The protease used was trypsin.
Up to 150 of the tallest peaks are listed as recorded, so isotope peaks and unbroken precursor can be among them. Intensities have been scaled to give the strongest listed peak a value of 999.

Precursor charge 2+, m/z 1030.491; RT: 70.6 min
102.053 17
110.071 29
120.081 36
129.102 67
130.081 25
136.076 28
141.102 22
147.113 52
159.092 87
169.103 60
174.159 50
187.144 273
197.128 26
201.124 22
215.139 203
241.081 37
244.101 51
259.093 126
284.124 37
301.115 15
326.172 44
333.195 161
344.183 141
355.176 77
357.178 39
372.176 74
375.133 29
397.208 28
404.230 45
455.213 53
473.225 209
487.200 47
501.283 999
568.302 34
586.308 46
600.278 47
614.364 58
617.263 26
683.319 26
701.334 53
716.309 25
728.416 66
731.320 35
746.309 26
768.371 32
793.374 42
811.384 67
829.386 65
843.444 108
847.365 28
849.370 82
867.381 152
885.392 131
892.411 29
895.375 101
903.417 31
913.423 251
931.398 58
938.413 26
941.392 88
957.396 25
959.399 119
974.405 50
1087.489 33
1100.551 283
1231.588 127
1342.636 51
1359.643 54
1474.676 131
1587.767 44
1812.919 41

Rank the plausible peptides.
TLEEIDQMWADNIPAWK 99%

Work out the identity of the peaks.
147.11 = y1+; 333.20 = y2+; 404.23 = y3+; 501.28 = y4+; 614.36 = y5+; 728.42 = y6+; 843.44 = y7+; 1100.55 = y9+; 1231.59 = y10+; 1359.64 = y11+; 1474.68 = y12+; 1587.77 = y13+; 215.14 = b2+; 344.18 = b3+; 473.23 = b4+; 586.31 = b5+; 701.33 = b6+; 829.39 = b7+; 129.10 = y1-H2O+; 1342.64 = y11-NH3+; 197.13 = b2-H2O+; 326.17 = b3-H2O+; 455.21 = b4-H2O+; 568.30 = b5-H2O+; 683.32 = b6-H2O+; 811.38 = b7-H2O+; 187.14 = a2+; 241.08 = int. EE-H2O; 259.09 = int. EE; 301.12 = int. ADN; 355.18 = int. PAW; 357.18 = int. IDQ; 372.18 = int. LEE; 375.13 = int. DQM; 487.20 = int. EEID; 159.09 = immonium W

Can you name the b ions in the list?
b2, b3, b4, b5, b6 and b7.

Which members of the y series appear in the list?
y1, y2, y3, y4, y5, y6, y7, y9, y10, y11, y12 and y13.